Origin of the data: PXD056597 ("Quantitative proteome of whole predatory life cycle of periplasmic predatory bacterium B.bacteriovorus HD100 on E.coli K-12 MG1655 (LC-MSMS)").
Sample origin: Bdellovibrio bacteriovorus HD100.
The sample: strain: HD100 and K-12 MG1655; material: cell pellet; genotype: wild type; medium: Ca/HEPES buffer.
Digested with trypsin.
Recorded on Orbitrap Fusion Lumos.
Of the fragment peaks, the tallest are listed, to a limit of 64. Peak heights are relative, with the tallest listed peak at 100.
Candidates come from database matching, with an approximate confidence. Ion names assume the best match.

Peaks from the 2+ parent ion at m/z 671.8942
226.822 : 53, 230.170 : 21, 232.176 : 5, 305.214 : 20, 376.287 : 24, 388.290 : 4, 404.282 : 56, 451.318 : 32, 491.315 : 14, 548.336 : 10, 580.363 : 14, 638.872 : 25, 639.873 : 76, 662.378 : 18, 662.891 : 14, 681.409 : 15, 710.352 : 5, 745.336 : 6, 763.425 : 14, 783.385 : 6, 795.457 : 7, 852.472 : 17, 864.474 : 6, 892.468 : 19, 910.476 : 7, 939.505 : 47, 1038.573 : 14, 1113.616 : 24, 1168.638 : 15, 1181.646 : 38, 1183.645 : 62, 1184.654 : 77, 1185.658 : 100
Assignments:
tag ion: 305.214
a1: 376.287
b1: 404.282
y1: 451.318
b2: 491.315
b3: 548.336
y2: 580.363
b4: 662.378
prec-H2O++: 662.891
y3: 681.409
b5: 763.425
y4: 795.457
y5: 852.472
a6: 864.474
b6: 892.468
y6: 939.505
Call: (tmtpro)-VSGNTEK(tmtpro) - firm, 99%
Precursor mass error: -0.8 ppm; Explained intensity: 38%; Backbone bonds with an ion: 6 of 6; From protein: Uncharacterized protein (Bd3531, Q6MHL0); Protein positions: 431-437; Protein's organism: Bdellovibrio bacteriovorus; Precursor neutral mass: 1341.774 Da; Residues the ladder does not order: none